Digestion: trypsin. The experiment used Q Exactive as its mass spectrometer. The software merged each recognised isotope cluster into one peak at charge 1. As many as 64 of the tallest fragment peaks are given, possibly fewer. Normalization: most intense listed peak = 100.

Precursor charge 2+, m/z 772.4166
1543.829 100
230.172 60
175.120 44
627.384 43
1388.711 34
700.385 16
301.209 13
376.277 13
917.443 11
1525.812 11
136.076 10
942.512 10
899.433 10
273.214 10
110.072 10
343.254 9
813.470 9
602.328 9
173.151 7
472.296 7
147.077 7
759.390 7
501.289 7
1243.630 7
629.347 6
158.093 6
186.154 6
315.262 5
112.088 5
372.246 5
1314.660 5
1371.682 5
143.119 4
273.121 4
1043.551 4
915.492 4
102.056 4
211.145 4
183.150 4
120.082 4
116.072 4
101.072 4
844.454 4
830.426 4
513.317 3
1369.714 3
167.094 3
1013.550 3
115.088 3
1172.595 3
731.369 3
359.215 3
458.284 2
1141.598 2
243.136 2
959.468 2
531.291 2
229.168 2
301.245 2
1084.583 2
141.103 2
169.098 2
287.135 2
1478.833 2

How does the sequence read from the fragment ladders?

With a charge of 2+, the precursor at m/z 772.4166 amounts to 1542.819 Da as a neutral molecule.

Series: y; read from: C-terminus; start: water plus a proton (19.018):
y1 175.120: +156.102 = R
y? 531.291: +356.171 = a stretch of undetermined residues
y? 602.328: +71.037 = A
y? 731.369: +129.041 = E
y? 844.454: +113.085 = L/I
y? 915.492: +71.038 = A
y? 1043.551: +128.059 = Q
y? 1172.595: +129.044 = E
y? 1243.630: +71.035 = A
Between the last y ion and the whole peptide (MH+): 300.20 = A with the terminal +229.16

For the b series, read from the N-terminus and start from a proton (1.007):
b1 301.209: +300.202 = A with the terminal +229.16
b2 372.246: +71.037 = A
b3 501.289: +129.043 = E
b4 629.347: +128.058 = Q
b5 700.385: +71.038 = A
b6 813.470: +113.085 = L/I
b7 942.512: +129.042 = E
b8 1013.550: +71.038 = A
b9 1084.583: +71.033 = A
b10 1141.598: +57.015 = G
b12 1369.714: +228.116 = a gap that could be D + L/I, or E + V
The whole peptide (MH+ - H2O) lies 156.10 above the last b ion, matching R

The steps fix (+229.16)-AAEQALEAAG<gap 228.116>R, where a mass stands for residues that they leave open. Mass does not tell L from I, so L stands for either.

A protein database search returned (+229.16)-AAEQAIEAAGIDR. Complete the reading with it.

228.116 = ID (calculated 228.111)
Its calculated mass is 1542.820 Da, and the precursor gives 1542.819.

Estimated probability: 99%
Interpreted peaks:
mz,ion
101.072,imm. Q
102.056,imm. E
112.088,imm. R-NH3
158.093,y1-NH3
175.120,y1
230.172,intact tag
273.121,y2-NH3
273.214,a1
301.209,b1
372.246,b2
501.289,b3
531.291,y5
602.328,y6
629.347,b4
700.385,b5
731.369,y7
813.470,b6
844.454,y8
915.492,y9
942.512,b7
1013.550,b8
1043.551,y10
1084.583,b9
1141.598,b10
1172.595,y11
1243.630,y12
1369.714,b12
1543.829,prec